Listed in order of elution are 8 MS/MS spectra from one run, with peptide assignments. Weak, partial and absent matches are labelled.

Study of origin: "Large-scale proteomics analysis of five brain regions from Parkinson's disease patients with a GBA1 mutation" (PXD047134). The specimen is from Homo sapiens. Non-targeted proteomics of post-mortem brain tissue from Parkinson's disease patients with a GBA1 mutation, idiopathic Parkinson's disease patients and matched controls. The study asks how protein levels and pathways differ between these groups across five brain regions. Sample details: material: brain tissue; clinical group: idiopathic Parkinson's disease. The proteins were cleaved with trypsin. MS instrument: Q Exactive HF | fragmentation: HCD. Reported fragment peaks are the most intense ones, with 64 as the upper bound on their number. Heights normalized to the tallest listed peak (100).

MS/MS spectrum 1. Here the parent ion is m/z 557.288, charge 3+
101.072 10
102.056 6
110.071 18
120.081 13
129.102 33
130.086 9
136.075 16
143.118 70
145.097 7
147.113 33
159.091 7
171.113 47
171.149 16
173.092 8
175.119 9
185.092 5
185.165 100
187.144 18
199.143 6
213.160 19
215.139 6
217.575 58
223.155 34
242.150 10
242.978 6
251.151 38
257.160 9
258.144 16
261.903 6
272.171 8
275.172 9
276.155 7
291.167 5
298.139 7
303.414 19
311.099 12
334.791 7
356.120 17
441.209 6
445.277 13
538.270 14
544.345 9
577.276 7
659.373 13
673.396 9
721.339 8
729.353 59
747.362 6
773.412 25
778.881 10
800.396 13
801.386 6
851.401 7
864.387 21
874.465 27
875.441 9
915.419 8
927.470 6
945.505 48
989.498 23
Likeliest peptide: LVSD(-h2o)GNINSDRIQEK
Chance of being right: 70%
Lower-ranked matches: LVS(-h2o)DGNINSDRIQEK [20%]
Peak annotations under the best match: immonium Q (101.07); immonium E (102.06); y1-18 (129.10); y1-17 (130.09); y1 (147.11); a2 (185.17); b2 (213.16); y2-18 (258.14); y2 (276.16); internal SD(-h2o)GN (356.12); b11^2 (577.28); y5 (673.40); y13^2 (729.35); y14^2 (778.88); y7 (875.44); y8 (989.50)

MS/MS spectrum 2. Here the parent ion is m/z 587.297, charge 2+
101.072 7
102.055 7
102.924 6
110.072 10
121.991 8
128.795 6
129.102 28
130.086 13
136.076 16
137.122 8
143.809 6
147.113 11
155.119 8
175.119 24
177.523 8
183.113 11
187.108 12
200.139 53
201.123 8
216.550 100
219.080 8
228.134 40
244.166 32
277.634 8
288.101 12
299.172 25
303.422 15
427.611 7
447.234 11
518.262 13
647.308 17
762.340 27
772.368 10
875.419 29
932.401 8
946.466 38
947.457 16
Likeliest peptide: NLALDEAGQRS
Chance of being right: 99%
Chemical formula: C47H80N16O19 | Residues the ladder does not order: N1-L2, G8-S11
Peak annotations: immonium Q (101.07); immonium E (102.06); a2 (200.14); b2 (228.13); b3 (299.17); y4 (447.23); y5 (518.26); y6 (647.31); y7 (762.34); y8 (875.42); y9 (946.47)

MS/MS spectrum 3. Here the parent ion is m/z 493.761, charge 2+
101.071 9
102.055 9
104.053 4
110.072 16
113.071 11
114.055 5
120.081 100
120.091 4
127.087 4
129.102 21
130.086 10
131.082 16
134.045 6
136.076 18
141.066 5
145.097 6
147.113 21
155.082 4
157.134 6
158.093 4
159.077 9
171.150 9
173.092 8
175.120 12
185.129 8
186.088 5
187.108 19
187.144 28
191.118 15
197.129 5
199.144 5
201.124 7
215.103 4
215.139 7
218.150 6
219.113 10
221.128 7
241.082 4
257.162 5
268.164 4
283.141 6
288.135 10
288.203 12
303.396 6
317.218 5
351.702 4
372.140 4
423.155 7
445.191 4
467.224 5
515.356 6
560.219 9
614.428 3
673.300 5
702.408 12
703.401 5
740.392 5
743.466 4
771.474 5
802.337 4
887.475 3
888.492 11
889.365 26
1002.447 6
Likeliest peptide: VVDALGNAID
Chance of being right: 45%
Peak annotations: y1 (134.05); a2 (171.15); b2 (199.14); b8 (740.39)

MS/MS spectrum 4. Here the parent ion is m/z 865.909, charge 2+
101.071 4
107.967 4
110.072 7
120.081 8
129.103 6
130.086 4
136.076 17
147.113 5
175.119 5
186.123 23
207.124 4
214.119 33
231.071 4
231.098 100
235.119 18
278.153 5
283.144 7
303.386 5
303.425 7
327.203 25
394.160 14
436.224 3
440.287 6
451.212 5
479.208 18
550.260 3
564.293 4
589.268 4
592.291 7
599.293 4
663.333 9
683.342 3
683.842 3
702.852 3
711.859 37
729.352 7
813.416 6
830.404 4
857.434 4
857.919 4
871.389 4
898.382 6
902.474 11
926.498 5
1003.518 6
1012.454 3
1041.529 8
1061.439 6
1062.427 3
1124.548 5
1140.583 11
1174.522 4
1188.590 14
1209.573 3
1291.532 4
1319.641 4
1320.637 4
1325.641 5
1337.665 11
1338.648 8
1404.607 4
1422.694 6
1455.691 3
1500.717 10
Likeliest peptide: NVIIWGNHSSTQYPD
Chance of being right: 55%
Peak annotations: immonium Q (101.07); immonium H (110.07); immonium Y (136.08); a2 (186.12); b2 (214.12); y2 (231.10); b3 (327.20); y3 (394.16); b4 (440.29); b9-18 (1003.52); y11 (1291.53); b12-18 (1319.64); b12-17 (1320.64); b12 (1337.67); y12 (1404.61); b13 (1500.72)

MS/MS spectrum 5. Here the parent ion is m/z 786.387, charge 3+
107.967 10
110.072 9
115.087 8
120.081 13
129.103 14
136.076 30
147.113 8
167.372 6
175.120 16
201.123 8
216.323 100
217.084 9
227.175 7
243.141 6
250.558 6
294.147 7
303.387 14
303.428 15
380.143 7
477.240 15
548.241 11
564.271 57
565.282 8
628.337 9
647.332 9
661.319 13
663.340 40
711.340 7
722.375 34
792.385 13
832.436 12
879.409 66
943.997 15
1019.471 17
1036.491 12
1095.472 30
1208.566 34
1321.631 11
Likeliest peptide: YGYTHLSTGDLLRSEVSSGSAR via the M+1 peak
Chance of being right: 90%
Chemical formula: C100H158N30O36 | Residues the ladder does not order: Y1-D10, S18-A21
Peak annotations: immonium H (110.07); immonium Y (136.08); y1 (175.12); internal LS (201.12); internal LL (227.18); y5 (477.24); b10^2 (548.24); y6 (564.27); b12^2 (661.32); y7 (663.34); y8 (792.39); y9 (879.41); b10 (1095.47); b11 (1208.57); b12 (1321.63)

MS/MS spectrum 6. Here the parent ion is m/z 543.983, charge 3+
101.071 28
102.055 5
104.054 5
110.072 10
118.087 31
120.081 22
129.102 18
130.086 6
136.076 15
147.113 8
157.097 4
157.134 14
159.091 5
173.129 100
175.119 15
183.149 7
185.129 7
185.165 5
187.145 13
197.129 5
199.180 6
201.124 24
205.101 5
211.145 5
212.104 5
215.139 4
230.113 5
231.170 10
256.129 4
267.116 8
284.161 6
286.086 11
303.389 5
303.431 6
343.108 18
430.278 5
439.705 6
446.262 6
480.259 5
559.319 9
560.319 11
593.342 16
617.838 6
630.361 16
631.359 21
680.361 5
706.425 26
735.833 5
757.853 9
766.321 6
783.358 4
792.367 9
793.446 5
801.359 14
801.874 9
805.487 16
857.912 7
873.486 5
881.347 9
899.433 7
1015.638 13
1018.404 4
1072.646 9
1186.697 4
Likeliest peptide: TVSGVNGPLVILD(-h2o)HVK
Chance of being right: 85%
Chemical formula: C74H124N20O21 | Residues the ladder does not order: T1-V2, S3-V5, P8-L9, D13-V15
Peak annotations: immonium H (110.07); y1-18 (129.10); y1-17 (130.09); y1 (147.11); a2 (173.13); b2 (201.12); y4 (480.26); y5 (593.34); y6 (706.43); y7 (805.49); y9 (1015.64); y10 (1072.65); y11 (1186.70)

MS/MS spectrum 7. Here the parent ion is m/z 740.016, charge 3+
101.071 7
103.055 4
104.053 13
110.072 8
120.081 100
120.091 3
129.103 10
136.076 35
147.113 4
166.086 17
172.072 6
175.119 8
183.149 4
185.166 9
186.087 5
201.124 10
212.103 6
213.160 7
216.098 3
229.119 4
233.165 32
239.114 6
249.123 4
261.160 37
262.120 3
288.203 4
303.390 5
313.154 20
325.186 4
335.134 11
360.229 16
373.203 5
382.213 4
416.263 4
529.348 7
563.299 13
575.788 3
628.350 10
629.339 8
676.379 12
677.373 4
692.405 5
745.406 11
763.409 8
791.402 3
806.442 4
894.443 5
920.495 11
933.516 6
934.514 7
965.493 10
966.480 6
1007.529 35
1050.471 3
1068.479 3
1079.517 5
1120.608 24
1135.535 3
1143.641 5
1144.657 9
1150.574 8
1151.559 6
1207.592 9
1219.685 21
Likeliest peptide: HTGPGILSMANAGPNTNGSQFF
Chance of being right: 99%
Chemical formula: C96H144N28O31S | Residues the ladder does not order: H1-T2, G3-I6, P14-Q20
Peak annotations: immonium Q (101.07); immonium M (104.05); immonium H (110.07); immonium F (120.08); y1 (166.09); internal GPG (212.10); b2 (239.11); y2 (313.15); internal GPGI (325.19); b8-18^2 (373.20); b8^2 (382.21); b6 (563.30); b12^2 (575.79); b7 (676.38); b8-18 (745.41); b8 (763.41); b9 (894.44); b10 (965.49); y10-18 (1050.47); y10 (1068.48); b11 (1079.52); b12 (1150.57); b13 (1207.59)

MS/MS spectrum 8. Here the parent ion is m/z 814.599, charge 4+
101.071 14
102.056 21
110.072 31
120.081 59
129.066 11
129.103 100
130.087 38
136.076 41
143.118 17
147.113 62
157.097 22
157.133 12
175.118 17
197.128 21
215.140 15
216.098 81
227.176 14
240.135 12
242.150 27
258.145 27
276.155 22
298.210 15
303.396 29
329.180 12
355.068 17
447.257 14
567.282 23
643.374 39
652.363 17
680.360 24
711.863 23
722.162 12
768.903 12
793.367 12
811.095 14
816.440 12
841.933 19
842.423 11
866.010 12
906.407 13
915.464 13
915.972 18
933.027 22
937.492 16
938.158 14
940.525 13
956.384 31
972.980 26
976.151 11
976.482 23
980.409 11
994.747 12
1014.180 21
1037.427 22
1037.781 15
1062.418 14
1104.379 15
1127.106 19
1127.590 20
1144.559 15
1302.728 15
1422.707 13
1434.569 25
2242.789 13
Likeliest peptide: AFVHWYVGEGMEEGEFSEAREDMAALEK with a calcium ion in place of two protons (+37.947 Da); the site is not settled
Chance of being right: 40%
Peak annotations: immonium E (102.06); immonium H (110.07); immonium F (120.08); y1-18 (129.10); y1-17 (130.09); immonium Y (136.08); y1 (147.11); y2-18 (258.15); y2 (276.16); y10^2 (567.28); b25^3 (956.38)